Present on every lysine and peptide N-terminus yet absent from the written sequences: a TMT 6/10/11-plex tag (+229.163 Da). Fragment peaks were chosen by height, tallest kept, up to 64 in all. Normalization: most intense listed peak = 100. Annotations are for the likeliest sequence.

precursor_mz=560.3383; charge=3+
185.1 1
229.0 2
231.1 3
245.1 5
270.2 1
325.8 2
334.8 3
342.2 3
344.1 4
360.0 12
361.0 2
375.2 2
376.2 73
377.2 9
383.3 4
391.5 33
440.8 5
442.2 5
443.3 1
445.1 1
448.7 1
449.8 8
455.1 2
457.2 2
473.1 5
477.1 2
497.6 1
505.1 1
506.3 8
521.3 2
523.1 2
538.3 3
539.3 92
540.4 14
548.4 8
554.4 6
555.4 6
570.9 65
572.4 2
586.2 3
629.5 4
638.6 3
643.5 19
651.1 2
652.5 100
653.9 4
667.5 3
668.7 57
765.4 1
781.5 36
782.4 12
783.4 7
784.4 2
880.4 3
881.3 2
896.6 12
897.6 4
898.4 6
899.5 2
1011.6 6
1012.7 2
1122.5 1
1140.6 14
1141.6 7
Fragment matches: 376.2: y1, 539.3: y2, 898.4: y5, 449.8: y5^2+, 442.2: b2, 668.7: b4, 781.5: b5, 391.5: b5^2+, 896.6: b6, 1140.6: b8, 570.9: b8^2+, 652.5: b9^2+, 880.4: y5-H2O, 643.5: b9-H2O^2+, 377.2: y1 iso1, 443.3: b2 iso1, 540.4: y2 iso1, 782.4: b5 iso1, 881.3: y5-H2O iso1, 897.6: b6 iso1, 899.5: y5 iso1, 1141.6: b8 iso1
Rank 1: VLLLIDDEYK (99%)
Modified residues: only the fixed ones
Chemical formula: C73[13C]8H133N13[15N]2O22
Precursor error: -1.7 ppm
Matched intensity: 80%
Protein: ER membrane protein complex subunit 1 (EMC1, Q8N766)
Location: 639-648
Taxon: Homo sapiens
Precursor neutral mass: 1677.993 Da
Order taken from the database: V1-L2, D7-E8

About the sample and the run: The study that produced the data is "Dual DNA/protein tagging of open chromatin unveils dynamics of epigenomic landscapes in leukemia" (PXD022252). Sample from Homo sapiens. The sample: material: nuclear lysate; extract: streptavidin enrichment of biotin-tagged chromatin proteins. Enzyme: trypsin. Fragmentation: CID; instrument: LTQ Orbitrap. MS2 resolution: low (0.5 m/z tolerance).